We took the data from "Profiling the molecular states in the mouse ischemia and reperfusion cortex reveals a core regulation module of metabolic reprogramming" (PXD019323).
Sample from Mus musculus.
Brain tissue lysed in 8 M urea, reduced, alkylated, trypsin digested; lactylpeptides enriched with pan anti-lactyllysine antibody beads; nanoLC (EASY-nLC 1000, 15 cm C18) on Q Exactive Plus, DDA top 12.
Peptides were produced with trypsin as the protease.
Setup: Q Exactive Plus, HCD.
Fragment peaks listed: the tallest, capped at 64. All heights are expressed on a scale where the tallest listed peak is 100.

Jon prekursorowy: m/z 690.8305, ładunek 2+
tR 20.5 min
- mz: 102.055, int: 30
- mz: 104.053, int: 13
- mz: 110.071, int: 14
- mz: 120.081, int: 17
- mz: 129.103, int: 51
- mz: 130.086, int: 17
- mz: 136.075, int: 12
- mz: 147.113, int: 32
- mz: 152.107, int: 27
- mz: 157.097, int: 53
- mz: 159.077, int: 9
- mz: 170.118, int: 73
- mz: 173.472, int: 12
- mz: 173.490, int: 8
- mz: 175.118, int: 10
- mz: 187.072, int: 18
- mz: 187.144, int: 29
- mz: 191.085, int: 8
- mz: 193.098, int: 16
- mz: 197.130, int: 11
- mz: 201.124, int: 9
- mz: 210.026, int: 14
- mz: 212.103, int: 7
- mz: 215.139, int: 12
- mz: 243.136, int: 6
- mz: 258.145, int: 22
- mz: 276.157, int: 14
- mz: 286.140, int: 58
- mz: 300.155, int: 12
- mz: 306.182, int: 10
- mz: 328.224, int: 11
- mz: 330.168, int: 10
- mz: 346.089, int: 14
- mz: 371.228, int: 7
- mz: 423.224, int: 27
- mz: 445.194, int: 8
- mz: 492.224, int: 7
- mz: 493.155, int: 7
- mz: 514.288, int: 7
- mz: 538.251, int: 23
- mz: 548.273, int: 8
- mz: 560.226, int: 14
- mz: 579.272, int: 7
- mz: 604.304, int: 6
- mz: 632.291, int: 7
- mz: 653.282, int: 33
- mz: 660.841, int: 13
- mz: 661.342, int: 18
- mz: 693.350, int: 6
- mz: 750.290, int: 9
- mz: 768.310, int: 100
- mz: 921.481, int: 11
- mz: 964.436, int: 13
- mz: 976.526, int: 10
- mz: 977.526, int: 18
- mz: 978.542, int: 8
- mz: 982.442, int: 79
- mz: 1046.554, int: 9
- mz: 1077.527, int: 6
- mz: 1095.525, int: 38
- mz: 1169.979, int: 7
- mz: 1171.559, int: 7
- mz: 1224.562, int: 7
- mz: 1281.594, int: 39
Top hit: VGELK(+86.04)DDDFEK, probability 0.90
Modified residues: hydroxyisobutyrylation on K5
Monoisotopic mass: 1379.6456 Da
Intensity explained: 67%
Backbone bonds with an ion: 10 of 10
Organism: Mus musculus
Marked peaks:
mz,ion
102.055,imm(E)
120.081,imm(F)
129.103,a2
130.086,y1-NH3
147.113,y1
157.097,b2
159.077,int GE-CO
187.072,int GE
215.139,int EL-CO
243.136,int EL
258.145,a3
276.157,y2
286.140,b3
300.155,int GEL
328.224,int LK(+86.04)
330.168,int K(+86.04)D
346.089,int DDD
423.224,y3
445.194,int K(+86.04)DD
493.155,int DDDF
514.288,int GELK(+86.04)
538.251,y4
548.273,y8(2+)
560.226,int K(+86.04)DDD
632.291,y10-H2O(2+)
653.282,y5
750.290,y6-H2O
768.310,y6
964.436,y7-H2O
982.442,y7
1077.527,y8-H2O
1095.525,y8
1224.562,y9
1281.594,y10